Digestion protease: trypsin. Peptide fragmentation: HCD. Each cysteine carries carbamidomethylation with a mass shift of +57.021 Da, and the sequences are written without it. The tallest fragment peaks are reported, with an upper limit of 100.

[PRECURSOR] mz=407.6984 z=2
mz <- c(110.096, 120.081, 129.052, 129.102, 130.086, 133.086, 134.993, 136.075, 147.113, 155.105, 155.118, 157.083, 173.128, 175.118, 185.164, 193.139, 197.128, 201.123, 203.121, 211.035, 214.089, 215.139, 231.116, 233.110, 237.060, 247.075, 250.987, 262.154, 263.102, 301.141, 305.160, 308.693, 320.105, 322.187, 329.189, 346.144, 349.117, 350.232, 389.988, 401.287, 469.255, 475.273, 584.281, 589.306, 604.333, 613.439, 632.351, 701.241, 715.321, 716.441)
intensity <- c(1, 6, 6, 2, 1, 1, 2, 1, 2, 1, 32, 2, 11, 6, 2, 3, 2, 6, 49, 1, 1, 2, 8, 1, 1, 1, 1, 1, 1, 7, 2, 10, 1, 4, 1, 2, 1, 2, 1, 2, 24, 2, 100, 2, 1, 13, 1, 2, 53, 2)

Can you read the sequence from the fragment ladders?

Precursor m/z = 407.6984, charge = 2+, neutral mass = 813.382 Da.

Beginning at water plus a proton (19.018), read the y ions from the C-terminus:
y1 175.118: +156.100 = R
y2 322.187: +147.069 = F
y3 469.255: +147.068 = F
y4 584.281: +115.026 = D
y5 715.321: +131.040 = M
From the final y ion to the full peptide (MH+): 99.07 = V

In the b series, reading runs from the N-terminus and begins at a proton (1.007):
b2 231.116: +230.109 = a gap, perhaps E + T, or M + V
b3 346.144: +115.028 = D
Subtract the last b ion from the whole peptide (MH+, less water): 450.23 = a gap, left open

Peptide matched to the spectrum: VMDFFR, computed mass 813.384 Da.

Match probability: 0.98
Peaks accounted for:
ion	m/z
imm. F	120.081
y1	175.118
a2	203.121
b2	231.116
internal MD	247.075
internal DF	263.102
y2-NH3	305.160
y2	322.187
b3	346.144
y3	469.255
y4	584.281
y5	715.321